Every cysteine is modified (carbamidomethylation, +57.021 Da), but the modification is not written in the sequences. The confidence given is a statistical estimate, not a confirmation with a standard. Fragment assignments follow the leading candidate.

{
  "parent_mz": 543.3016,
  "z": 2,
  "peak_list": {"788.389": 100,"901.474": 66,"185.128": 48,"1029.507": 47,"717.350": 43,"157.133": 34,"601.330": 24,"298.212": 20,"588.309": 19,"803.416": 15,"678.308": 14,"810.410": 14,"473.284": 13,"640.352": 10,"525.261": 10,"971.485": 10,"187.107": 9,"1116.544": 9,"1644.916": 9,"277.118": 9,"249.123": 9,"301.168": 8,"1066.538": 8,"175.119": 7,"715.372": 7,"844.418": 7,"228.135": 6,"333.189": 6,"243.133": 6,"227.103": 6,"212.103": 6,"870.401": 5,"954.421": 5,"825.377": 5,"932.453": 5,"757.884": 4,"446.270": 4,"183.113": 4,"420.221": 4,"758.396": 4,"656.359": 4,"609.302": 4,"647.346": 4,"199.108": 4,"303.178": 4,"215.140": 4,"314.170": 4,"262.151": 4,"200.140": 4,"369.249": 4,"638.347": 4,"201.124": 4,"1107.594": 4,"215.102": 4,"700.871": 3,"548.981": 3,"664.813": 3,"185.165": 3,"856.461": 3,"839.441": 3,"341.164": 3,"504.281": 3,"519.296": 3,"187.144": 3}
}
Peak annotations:
  175.119 y1
  303.178 y2
  473.284 y4
  588.309 y5
  717.350 y6
  788.389 y7
  901.474 y8
  185.128 b2
  298.212 b3
  369.249 b4
  157.133 a2
  314.170 int IAE
Peptide call: ALIAEDGIQR (prob. 0.99)
PTMs: none
Elemental formula: C46H80N14O16
Monoisotopic mass: 1084.5877 Da
Precursor mass error: +0.9 ppm
Backbone bonds with an ion: 7 of 9
Stretches of unproven order: A1-L2, G7-I8

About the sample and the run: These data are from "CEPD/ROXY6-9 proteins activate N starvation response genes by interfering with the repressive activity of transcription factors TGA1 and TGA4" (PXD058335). The sample material stems from Arabidopsis thaliana. Recorded for this sample: strain: Col-0; material: root; treatment: biotin 150 µM, 1 h; extract: streptavidin pull-down of biotinylated proteins. The digestion used trypsin. Mass spectrometer: Q Exactive HF. The peak lists were processed by MaxQuant, which moves fragments of known charge to their 1+ m/z.